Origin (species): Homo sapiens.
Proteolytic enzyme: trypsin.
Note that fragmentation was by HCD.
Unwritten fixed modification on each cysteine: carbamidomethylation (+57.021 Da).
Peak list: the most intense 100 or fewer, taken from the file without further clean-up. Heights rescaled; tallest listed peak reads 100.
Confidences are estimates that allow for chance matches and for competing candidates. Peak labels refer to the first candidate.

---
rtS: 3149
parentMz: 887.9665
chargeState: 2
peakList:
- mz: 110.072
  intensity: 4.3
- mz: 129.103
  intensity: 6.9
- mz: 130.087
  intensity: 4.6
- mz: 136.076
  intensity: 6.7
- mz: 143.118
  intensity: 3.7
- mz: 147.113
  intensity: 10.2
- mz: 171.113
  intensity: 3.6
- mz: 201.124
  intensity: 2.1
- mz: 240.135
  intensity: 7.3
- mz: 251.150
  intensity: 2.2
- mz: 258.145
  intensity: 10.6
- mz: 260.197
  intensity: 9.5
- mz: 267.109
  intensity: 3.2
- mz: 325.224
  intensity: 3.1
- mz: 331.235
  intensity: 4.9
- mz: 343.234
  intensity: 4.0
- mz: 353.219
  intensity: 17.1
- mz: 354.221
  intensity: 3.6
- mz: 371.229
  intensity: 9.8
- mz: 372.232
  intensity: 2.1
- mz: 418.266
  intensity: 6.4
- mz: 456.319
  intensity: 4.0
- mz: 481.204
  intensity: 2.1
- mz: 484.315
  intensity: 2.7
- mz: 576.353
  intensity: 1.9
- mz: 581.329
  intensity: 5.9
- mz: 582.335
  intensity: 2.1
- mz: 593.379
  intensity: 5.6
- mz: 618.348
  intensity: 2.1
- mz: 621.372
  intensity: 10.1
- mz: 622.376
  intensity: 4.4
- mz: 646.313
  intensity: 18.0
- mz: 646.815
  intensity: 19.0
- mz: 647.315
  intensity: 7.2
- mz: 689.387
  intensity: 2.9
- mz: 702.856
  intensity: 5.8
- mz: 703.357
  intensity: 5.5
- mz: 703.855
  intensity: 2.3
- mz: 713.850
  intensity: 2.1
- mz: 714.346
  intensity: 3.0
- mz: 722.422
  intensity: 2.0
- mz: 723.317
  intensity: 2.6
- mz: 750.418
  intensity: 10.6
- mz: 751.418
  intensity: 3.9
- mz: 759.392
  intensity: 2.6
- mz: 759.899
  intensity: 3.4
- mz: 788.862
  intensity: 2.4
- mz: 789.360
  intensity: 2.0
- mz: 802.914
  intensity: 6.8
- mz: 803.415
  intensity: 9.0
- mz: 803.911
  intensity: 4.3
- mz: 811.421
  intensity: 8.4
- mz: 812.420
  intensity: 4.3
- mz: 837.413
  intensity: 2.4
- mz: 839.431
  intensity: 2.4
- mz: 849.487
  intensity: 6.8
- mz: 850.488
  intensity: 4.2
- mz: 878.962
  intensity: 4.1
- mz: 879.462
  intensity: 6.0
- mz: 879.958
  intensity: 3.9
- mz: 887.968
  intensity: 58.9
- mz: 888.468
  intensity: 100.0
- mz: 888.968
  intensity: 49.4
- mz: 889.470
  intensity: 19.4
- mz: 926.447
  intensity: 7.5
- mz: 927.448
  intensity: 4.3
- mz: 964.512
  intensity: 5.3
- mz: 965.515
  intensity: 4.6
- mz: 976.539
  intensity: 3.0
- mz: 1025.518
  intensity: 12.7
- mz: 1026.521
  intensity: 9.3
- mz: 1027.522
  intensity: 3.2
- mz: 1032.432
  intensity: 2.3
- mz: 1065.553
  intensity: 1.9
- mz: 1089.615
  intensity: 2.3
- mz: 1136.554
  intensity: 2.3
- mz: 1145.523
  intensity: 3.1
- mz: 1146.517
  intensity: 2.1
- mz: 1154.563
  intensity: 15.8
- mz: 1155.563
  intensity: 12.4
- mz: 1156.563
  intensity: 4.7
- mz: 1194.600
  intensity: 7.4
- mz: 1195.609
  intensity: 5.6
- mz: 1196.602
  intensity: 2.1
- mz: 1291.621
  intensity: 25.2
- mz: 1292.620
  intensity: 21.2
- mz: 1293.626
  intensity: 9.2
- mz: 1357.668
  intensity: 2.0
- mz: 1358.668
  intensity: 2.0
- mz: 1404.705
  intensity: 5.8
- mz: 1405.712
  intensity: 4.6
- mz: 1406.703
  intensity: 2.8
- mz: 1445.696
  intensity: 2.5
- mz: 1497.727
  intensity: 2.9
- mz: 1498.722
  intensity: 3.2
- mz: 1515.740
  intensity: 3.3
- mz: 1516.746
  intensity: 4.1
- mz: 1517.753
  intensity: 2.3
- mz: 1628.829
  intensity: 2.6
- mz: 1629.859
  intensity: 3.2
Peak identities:
888.468,precursor(2+)+i
887.968,precursor(2+)
888.968,precursor(2+)+2i
1291.621,y(11)
1292.620,y(11)+i
889.470,precursor(2+)+3i
646.815,y(11)(2+)+i
646.313,y(11)(2+)
353.219,b(4)-H2O
1154.563,y(10)
1025.518,y(9)
1155.563,y(10)+i
258.145,b(3)
750.418,b(7)
147.113,y(1)
621.372,b(6)
371.229,b(4)
260.197,y(2)
1026.521,y(9)+i
1293.626,y(11)+2i
803.415,y(14)(2+)+i
811.421,y(7)
926.447,y(8)
1194.600,b(11)
240.135,b(3)-H2O
647.315,y(11)(2+)+2i
129.103,y(1)-H2O
849.487,b(8)
802.914,y(14)(2+)
136.076,Y immonium
418.266,y(4)
879.462,precursor-NH3(2+)
581.329,y(5)
702.856,y(12)(2+)
1404.705,y(12)
1195.609,b(11)+i
593.379,a(6)
703.357,y(12)(2+)+i
964.512,b(9)
331.235,y(3)
1156.563,y(10)+2i
130.087,y(1)-NH3
965.515,b(9)+i
1405.712,y(12)+i
622.376,b(6)+i
927.448,y(8)+i
110.072,H immonium
803.911,y(14)(2+)+2i
812.420,y(7)+i
850.488,b(8)+i
1516.746,b(14)+i
878.962,precursor-H2O(2+)
343.234,a(4)
456.319,a(5)
751.418,b(7)+i
879.958,precursor-NH3(2+)+i
143.118,a(2)
171.113,b(2)
354.221,b(4)-H2O+i
759.899,y(13)(2+)+i
1515.740,b(14)
267.109,int. HE
1027.522,y(9)+2i
1498.722,b(14)-NH3
714.346,b(13)-NH3(2+)
1497.727,b(14)-H2O
484.315,b(5)
759.392,y(13)(2+)
1628.829,b(15)
1517.753,b(14)+2i
1136.554,y(10)-H2O
703.855,y(12)(2+)+2i
251.150,int. LH
372.232,b(4)+i
1196.602,b(11)+2i
201.124,int. IS
481.204,int. HEVD
582.335,y(5)+i
713.850,b(13)-H2O(2+)
1358.668,b(12)+i
722.422,a(7)
1357.668,b(12)
1065.553,b(10)
Putative peptide: GISLLHEVDTQ[Deamidated]YSALK (confidence 99%)
PTMs: deamidation on Q11
Molecular formula: C79H127N19O27
Monoisotopic mass: 1773.9149 Da
Precursor error: +2.0 ppm
Protein: Cerebellar degeneration-related protein 2 (CDR2, Q01850)
Location: 342-357
Species: Homo sapiens